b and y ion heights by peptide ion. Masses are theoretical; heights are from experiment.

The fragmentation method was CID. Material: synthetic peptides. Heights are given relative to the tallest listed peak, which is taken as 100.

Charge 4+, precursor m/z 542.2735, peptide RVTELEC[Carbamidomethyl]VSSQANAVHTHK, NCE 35
179.116(1) "b(3)++"
231.466(1) "y(6)+++"
256.177(2) "b(2)"
269.480(1) "y(7)+++"
284.172(1) "y(2)"
293.159(1) "y(8)+++"
300.179(6) "b(5)++"
311.177(1) "y(5)++"
335.846(1) "y(9)+++"
346.696(1) "y(6)++"
357.224(3) "b(3)"
364.701(27) "b(6)++"
364.856(27) "y(10)+++"
385.219(2) "y(3)"
393.867(7) "y(11)+++"
403.717(2) "y(7)++"
426.890(11) "y(12)+++"
439.236(9) "y(8)++"
444.716(18) "b(7)++"
480.233(61) "y(13)+++"
486.267(26) "b(4)"
494.250(32) "b(8)++"
503.265(10) "y(9)++"
522.278(4) "y(4)"
523.248(19) "y(14)+++"
537.766(1) "b(9)++"
560.942(4) "y(15)+++"
581.282(7) "b(10)++"
590.297(91) "y(11)++"
594.625(1) "b(16)+++"
599.351(26) "b(5)"
603.956(1) "y(16)+++"
621.347(1) "y(5)"
628.307(1) "b(17)+++"
637.639(1) "y(17)+++"
639.831(77) "y(12)++"
645.311(4) "b(11)++"
680.830(5) "b(12)++"
692.384(2) "y(6)"
719.846(100) "y(13)++"
728.394(21) "b(6)"
737.851(1) "b(13)++"
773.370(1) "b(14)++"
784.368(13) "y(14)++"
806.427(1) "y(7)"
840.910(1) "y(15)++"
877.464(1) "y(8)"
888.424(9) "b(7)"
891.434(1) "b(16)++"
905.431(1) "y(16)++"
941.957(1) "b(17)++"
987.493(2) "b(8)"
1010.487(1) "b(18)++"
1074.525(1) "b(9)"
1179.587(1) "y(11)"

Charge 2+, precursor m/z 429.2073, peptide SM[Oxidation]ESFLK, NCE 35
147.113(8) "y(1)"
235.075(20) "b(2)"
260.197(5) "y(2)"
312.174(1) "y(5)++"
364.117(7) "b(3)"
385.691(19) "y(6)++"
407.265(6) "y(3)"
451.149(2) "b(4)"
494.297(18) "y(4)"
598.218(2) "b(5)"
623.340(100) "y(5)"
711.302(9) "b(6)"
770.375(2) "y(6)"

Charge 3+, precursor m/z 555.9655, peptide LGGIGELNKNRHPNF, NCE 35
166.086(1) "y(1)"
171.113(4) "b(2)"
228.134(9) "b(3)"
280.129(1) "y(2)"
335.675(1) "y(5)++"
341.218(5) "b(4)"
377.182(18) "y(3)"
392.696(1) "y(6)++"
398.240(1) "b(5)"
441.756(1) "b(9)++"
456.744(1) "y(7)++"
498.777(1) "b(10)++"
513.765(2) "y(8)++"
514.241(2) "y(4)"
527.282(1) "b(6)"
570.307(9) "y(9)++"
576.828(2) "b(11)++"
634.828(5) "y(10)++"
640.366(1) "b(7)"
645.357(34) "b(12)++"
663.339(88) "y(11)++"
670.342(1) "y(5)"
693.884(4) "b(13)++"
719.881(11) "y(12)++"
748.392(100) "y(13)++"
750.905(7) "b(14)++"
754.409(1) "b(8)"
776.903(88) "y(14)++"
784.385(1) "y(6)"
882.504(1) "b(9)"
912.480(1) "y(7)"
996.547(1) "b(10)"
1026.523(1) "y(8)"
1139.607(1) "y(9)"
1152.648(1) "b(11)"
1289.707(1) "b(12)"
1325.671(1) "y(11)"

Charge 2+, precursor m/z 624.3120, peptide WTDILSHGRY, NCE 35
182.081(2) "y(1)"
288.134(13) "b(2)"
310.151(4) "y(5)++"
338.182(6) "y(2)"
366.693(6) "y(6)++"
395.204(33) "y(3)"
403.161(37) "b(3)"
423.235(16) "y(7)++"
427.214(1) "b(7)++"
480.749(48) "y(8)++"
516.245(24) "b(4)"
531.272(22) "y(9)++"
532.263(60) "y(4)"
533.775(73) "b(9)++"
619.295(52) "y(5)"
629.329(2) "b(5)"
716.361(5) "b(6)"
732.379(100) "y(6)"
845.463(31) "y(7)"
853.420(13) "b(7)"
910.442(7) "b(8)"
960.490(52) "y(8)"
1061.537(10) "y(9)"
1066.543(5) "b(9)"

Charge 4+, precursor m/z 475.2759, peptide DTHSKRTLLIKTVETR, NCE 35
175.119(13) "y(1)"
190.427(1) "b(5)+++"
203.108(1) "y(3)++"
217.082(7) "b(2)"
221.090(3) "b(4)++"
242.461(4) "b(6)+++"
245.145(7) "y(6)+++"
252.642(11) "y(4)++"
276.144(38) "b(7)+++"
276.167(38) "y(2)"
285.138(3) "b(5)++"
303.166(18) "y(5)++"
313.838(3) "b(8)+++"
320.534(1) "y(8)+++"
351.533(3) "b(9)+++"
354.141(8) "b(3)"
358.229(3) "y(9)+++"
363.188(9) "b(6)++"
367.214(6) "y(6)++"
389.228(5) "b(10)+++"
391.912(4) "y(10)+++"
405.209(68) "y(3)"
413.712(18) "b(7)++"
423.756(13) "y(7)++"
431.926(19) "b(11)+++"
441.173(8) "b(4)"
443.945(35) "y(11)+++"
470.254(2) "b(8)++"
480.298(6) "y(8)++"
504.278(56) "y(4)"
515.654(50) "y(13)+++"
526.796(21) "b(9)++"
541.646(13) "b(14)+++"
561.341(75) "y(14)+++"
569.268(23) "b(5)"
575.328(8) "b(15)+++"
583.338(65) "b(10)++"
587.364(16) "y(10)++"
595.023(9) "y(15)+++"
605.325(58) "y(5)"
647.385(100) "b(11)++"
665.414(4) "y(11)++"
725.369(4) "b(6)"
729.462(2) "y(12)++"
733.420(7) "y(6)"
747.444(2) "b(13)++"
826.417(1) "b(7)"
841.507(1) "y(14)++"
846.504(1) "y(7)"
862.489(1) "b(15)++"
939.501(1) "b(8)"
959.588(1) "y(8)"
1052.585(1) "b(9)"
1072.672(1) "y(9)"
1165.669(2) "b(10)"

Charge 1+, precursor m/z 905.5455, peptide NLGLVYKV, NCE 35
285.156(40) "b(3)"
398.240(68) "b(4)"
409.245(52) "y(3)"
497.308(79) "b(5)"
508.313(38) "y(4)"
621.397(10) "y(5)"
660.372(83) "b(6)"
678.419(51) "y(6)"
788.466(100) "b(7)"
791.503(18) "y(7)"

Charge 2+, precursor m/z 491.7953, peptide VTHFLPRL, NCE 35
201.123(1) "b(2)"
243.129(1) "b(4)++"
288.203(1) "y(2)"
299.671(1) "b(5)++"
323.208(1) "y(5)++"
338.182(8) "b(3)"
348.197(1) "b(6)++"
385.256(11) "y(3)"
391.737(100) "y(6)++"
426.248(2) "b(7)++"
442.261(18) "y(7)++"
485.251(1) "b(4)"
498.340(13) "y(4)"
598.335(5) "b(5)"
645.408(33) "y(5)"
695.388(1) "b(6)"
782.467(5) "y(6)"
851.489(1) "b(7)"
883.515(1) "y(7)"

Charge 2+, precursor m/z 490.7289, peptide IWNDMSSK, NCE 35
147.113(1) "y(1)"
234.145(1) "y(2)"
284.126(1) "y(5)++"
300.171(33) "b(2)"
321.177(2) "y(3)"
341.147(1) "y(6)++"
414.214(3) "b(3)"
434.187(4) "y(7)++"
452.217(5) "y(4)"
529.241(3) "b(4)"
567.244(8) "y(5)"
660.281(1) "b(5)"
681.287(100) "y(6)"
747.313(1) "b(6)"
834.345(1) "b(7)"
867.367(18) "y(7)"

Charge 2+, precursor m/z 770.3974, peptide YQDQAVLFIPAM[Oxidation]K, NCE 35
292.129(4) "b(2)"
294.148(2) "y(2)"
365.185(1) "y(3)"
407.156(3) "b(3)"
418.241(1) "y(7)++"
462.238(100) "y(4)"
503.294(1) "y(9)++"
535.215(3) "b(4)"
567.323(1) "y(10)++"
575.322(25) "y(5)"
606.252(6) "b(5)"
624.836(1) "y(11)++"
705.320(18) "b(6)"
722.391(26) "y(6)"
818.404(10) "b(7)"
835.475(37) "y(7)"
934.543(14) "y(8)"
965.473(17) "b(8)"
1005.580(8) "y(9)"
1078.557(68) "b(9)"
1133.639(3) "y(10)"
1175.609(1) "b(10)"
1246.647(1) "b(11)"
1248.666(12) "y(11)"
1376.724(1) "y(12)"
1393.682(2) "b(12)"

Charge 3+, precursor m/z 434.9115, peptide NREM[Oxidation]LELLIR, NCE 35
136.079(1) "b(2)++"
175.119(7) "y(1)"
200.601(1) "b(3)++"
201.147(3) "y(3)++"
257.689(15) "y(4)++"
271.151(5) "b(2)"
274.118(9) "b(4)++"
288.203(39) "y(2)"
322.211(5) "y(5)++"
330.660(22) "b(5)++"
378.753(6) "y(6)++"
395.182(94) "b(6)++"
400.194(9) "b(3)"
401.287(68) "y(3)"
451.724(58) "b(7)++"
508.266(23) "b(8)++"
514.371(100) "y(4)"
516.792(7) "y(8)++"
547.229(24) "b(4)"
564.808(5) "b(9)++"
594.842(3) "y(9)++"
643.414(25) "y(5)"
660.313(14) "b(5)"
756.498(3) "y(6)"
789.356(14) "b(6)"
902.440(5) "b(7)"
903.533(2) "y(7)"
1015.524(1) "b(8)"

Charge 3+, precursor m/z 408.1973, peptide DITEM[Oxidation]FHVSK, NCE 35
147.113(2) "y(1)"
167.110(1) "y(3)++"
229.118(100) "b(2)"
234.145(4) "y(2)"
235.640(1) "y(4)++"
309.174(10) "y(5)++"
330.166(9) "b(3)"
333.213(6) "y(3)"
382.692(20) "y(6)++"
447.213(33) "y(7)++"
459.209(1) "b(4)"
470.272(4) "y(4)"
538.740(7) "b(9)++"
606.244(1) "b(5)"
617.341(2) "y(5)"
753.312(1) "b(6)"
764.376(3) "y(6)"
890.371(1) "b(7)"
893.419(1) "y(7)"
989.440(1) "b(8)"
1107.550(1) "y(9)"

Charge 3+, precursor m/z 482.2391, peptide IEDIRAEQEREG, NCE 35
181.095(1) "y(3)++"
205.082(1) "y(2)"
243.134(9) "b(2)"
309.646(1) "y(5)++"
314.177(1) "b(5)++"
349.695(1) "b(6)++"
358.161(2) "b(3)"
361.183(1) "y(3)"
374.167(1) "y(6)++"
414.217(1) "b(7)++"
471.245(1) "b(4)"
478.246(1) "b(8)++"
487.736(1) "y(8)++"
490.226(1) "y(4)"
542.767(1) "b(9)++"
544.278(9) "y(9)++"
601.792(100) "y(10)++"
618.284(1) "y(5)"
620.818(1) "b(10)++"
627.346(1) "b(5)"
666.313(43) "y(11)++"
685.339(1) "b(11)++"
698.383(1) "b(6)"
747.327(1) "y(6)"
818.364(1) "y(7)"
827.426(1) "b(7)"
955.484(1) "b(8)"

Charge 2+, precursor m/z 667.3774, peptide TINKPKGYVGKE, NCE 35
215.139(4) "b(2)"
276.155(3) "y(2)"
329.182(5) "b(3)"
333.177(7) "y(3)"
390.716(1) "y(7)++"
432.245(5) "y(4)"
439.243(1) "y(8)++"
457.277(3) "b(4)"
503.290(1) "y(9)++"
529.803(1) "b(10)++"
560.311(34) "y(10)++"
593.851(100) "b(11)++"
595.309(2) "y(5)"
616.854(3) "y(11)++"
652.330(6) "y(6)"
682.425(3) "b(6)"
739.446(1) "b(7)"
780.425(2) "y(7)"
877.478(45) "y(8)"
902.509(7) "b(8)"
1001.578(21) "b(9)"
1005.573(6) "y(9)"
1058.599(12) "b(10)"
1119.616(12) "y(10)"
1186.694(1) "b(11)"